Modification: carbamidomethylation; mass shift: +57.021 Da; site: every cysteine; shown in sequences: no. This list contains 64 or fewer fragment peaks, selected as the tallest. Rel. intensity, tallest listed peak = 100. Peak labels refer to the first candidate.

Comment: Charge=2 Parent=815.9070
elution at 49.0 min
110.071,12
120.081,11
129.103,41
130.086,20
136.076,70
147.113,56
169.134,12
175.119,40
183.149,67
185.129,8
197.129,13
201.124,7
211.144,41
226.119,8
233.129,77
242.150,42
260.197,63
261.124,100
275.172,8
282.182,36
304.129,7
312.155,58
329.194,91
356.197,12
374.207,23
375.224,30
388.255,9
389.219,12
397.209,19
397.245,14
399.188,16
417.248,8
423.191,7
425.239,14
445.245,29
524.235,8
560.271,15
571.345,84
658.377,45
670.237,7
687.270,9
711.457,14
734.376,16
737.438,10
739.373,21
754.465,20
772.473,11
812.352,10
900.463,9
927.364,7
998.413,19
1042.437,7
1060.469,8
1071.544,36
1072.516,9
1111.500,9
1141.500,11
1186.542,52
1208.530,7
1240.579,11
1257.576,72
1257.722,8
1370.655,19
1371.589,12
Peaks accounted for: 147.11 is y1 | 260.20 is y2 | 375.22 is y3 | 571.35 is y5 | 658.38 is y6 | 1071.54 is y10 | 734.38 is y14(2+) | 261.12 is b2 | 374.21 is b3 | 445.25 is b4 | 560.27 is b5 | 1060.47 is b10 | 129.10 is y1-H2O | 130.09 is y1-NH3 | 1240.58 is y12-NH3 | 356.20 is b3-H2O | 233.13 is a2 | 417.25 is a4 | 169.13 is internal-PV-CO | 183.15 is internal-PI-CO | 185.13 is internal-IA | 197.13 is internal-PV | 211.14 is internal-PI | 282.18 is internal-PIA | 312.16 is internal-PVD | 397.21 is internal-PIAN[Deamidated] | 399.19 is internal-SPVD | 425.24 is internal-PVDI | 136.08 is imm(Y)
Match: YPIAN[Deamidated]GNNQSPVDIK
Confidence: confident
Elemental formula: C71H111N19O25
Intensity explained: 63%
Protein: Carbonic anhydrase 1 (CA1, P00915)
Organism: Homo sapiens
Neutral mass: 1629.799 Da

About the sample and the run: Organism(s): Homo sapiens. Conditions of this sample: clinical group: histologically normal; time: adult; material: spinal cord; extract: SDS-PAGE gel protein fractionation; method: gel fractionation, LTQ Orbitrap Elite; fraction: 17. Fragment ions were generated by HCD.